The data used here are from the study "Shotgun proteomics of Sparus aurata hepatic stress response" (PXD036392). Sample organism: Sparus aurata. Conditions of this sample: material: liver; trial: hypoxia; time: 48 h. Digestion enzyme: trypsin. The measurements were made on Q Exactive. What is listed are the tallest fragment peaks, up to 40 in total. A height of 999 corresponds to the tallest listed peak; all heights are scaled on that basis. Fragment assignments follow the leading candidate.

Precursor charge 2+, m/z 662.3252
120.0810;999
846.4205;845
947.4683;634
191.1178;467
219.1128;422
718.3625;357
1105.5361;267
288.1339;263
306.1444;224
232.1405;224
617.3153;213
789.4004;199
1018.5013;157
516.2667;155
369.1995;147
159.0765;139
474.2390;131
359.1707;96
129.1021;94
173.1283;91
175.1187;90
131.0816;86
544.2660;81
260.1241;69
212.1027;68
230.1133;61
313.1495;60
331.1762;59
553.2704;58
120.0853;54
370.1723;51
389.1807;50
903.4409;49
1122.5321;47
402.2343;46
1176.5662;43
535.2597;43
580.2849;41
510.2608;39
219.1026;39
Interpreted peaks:
120.0810	Imm-F
846.4205	y8
947.4683	y9
191.1178	a2
219.1128	b2
718.3625	y6
1105.5361	y11
288.1339	b3-H2O
306.1444	b3
232.1405	y2
617.3153	y5
789.4004	y7
1018.5013	y10
516.2667	y4
369.1995	y3
159.0765	int(AS)
474.2390	y9²⁺
359.1707	b4-H2O
175.1187	y1
131.0816	int(AS-CO)
544.2660	y11-H2O²⁺
260.1241	int(SAT)
212.1027	int(ASA-H2O)
230.1133	int(ASA)
553.2704	y11²⁺
1176.5662	y12
Hits: {"FASATGATTFHGR": "near certain, 99%"}
Modifications: none
Chemical formula: C58H86N18O18
Calculated mass: 1322.6367 Da
Mass error: -0.7 ppm
Share of listed intensity explained: 89%
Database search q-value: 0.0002